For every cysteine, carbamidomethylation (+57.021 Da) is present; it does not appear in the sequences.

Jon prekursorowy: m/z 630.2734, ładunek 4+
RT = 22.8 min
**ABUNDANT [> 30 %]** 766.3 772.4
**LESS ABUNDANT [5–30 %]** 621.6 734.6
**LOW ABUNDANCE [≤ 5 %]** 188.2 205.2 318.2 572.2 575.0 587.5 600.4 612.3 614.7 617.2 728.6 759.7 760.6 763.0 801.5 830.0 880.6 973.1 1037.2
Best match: HTSTAM[Oxidation]AAQHGM[Oxidation]DDDGTGQKQIW
Reliability: 90%
Elemental formula: C102H156N32O39S2
Calculated monoisotopic mass: 2517.0649 Da
Error: -0.2 ppm
Bond coverage: 4 of 22
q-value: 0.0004
Protein match: Gelsolin (GSN, P06396)
Location: 428-450
Organism: Homo sapiens
Order not shown by the fragments: H1-T17, G18-Q19, K20-Q21
Marked peaks: 772.4 b22+++ | 766.3 b22-H2O+++ | 205.2 y1 | 973.1 b19++ | 587.5 b17+++ | 880.6 b17++ | 318.2 y2

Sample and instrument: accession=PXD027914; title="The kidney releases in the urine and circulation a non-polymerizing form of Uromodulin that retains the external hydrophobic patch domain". Taxon: Homo sapiens. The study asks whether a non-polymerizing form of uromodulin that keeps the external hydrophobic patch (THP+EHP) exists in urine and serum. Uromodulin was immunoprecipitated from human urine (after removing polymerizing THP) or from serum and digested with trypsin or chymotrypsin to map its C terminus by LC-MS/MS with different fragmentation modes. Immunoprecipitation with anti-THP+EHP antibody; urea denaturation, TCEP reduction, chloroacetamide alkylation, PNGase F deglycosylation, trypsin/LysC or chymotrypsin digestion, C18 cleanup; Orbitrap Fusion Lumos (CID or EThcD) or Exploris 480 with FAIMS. Sample details: method: Orbitrap Fusion Lumos, chymotrypsin digest, CID. Proteins were digested with chymotrypsin. For these spectra the fragmentation method was CID. Expect fragment mass errors of up to 0.5 m/z.